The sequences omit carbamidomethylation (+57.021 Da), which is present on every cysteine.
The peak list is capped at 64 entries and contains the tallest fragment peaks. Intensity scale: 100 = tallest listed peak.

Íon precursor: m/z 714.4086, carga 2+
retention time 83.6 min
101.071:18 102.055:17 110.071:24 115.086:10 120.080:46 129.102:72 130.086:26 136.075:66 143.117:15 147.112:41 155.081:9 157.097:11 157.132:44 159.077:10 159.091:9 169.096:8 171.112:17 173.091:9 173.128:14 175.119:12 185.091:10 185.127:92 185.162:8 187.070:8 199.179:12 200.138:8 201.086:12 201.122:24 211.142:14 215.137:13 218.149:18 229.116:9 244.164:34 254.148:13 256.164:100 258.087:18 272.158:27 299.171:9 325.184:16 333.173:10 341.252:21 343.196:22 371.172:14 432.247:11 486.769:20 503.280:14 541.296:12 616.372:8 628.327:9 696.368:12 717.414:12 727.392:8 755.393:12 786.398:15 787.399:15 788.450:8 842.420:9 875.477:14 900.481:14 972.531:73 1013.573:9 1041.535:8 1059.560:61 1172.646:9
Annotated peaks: 147.112 (y1 +K), 218.149 (y2 +A), 333.173 (y3 +D), 432.247 (y4 +V), 503.280 (y5 +A), 616.372 (y6 +L), 717.414 (y7 +T), 788.450 (y8 +A), 875.477 (y9 +S), 972.531 (y10 +P), 486.769 (y10^2), 201.122 (b2 +LS), 272.158 (b3 +A), 129.102 (y1-H2O), 130.086 (y1-NH3), 200.138 (y2-H2O), 254.148 (b3-H2O), 173.128 (a2), 244.164 (a3), 256.164 (internal AIA), 343.196 (internal SAIA), 541.296 (internal PSATLA)
Putative IDs:
- LSAIAPSATLAVDAK, 90%
- LSAAIPSATLAVDAK, 5%
The order of two neighbouring residues is in doubt.
PTMs: none | Precursor error: -0.3 ppm | Intensity explained: 43% | Cleavages seen: 12 of 14 | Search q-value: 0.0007 | Order not fixed by the main ion series: L1-S2, I4-A5

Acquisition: Sample details: organism: Homo sapiens; material: dental calculus (archaeological). The protein sample was treated with trypsin for digestion. Spectra were recorded on Q Exactive Plus using HCD fragmentation.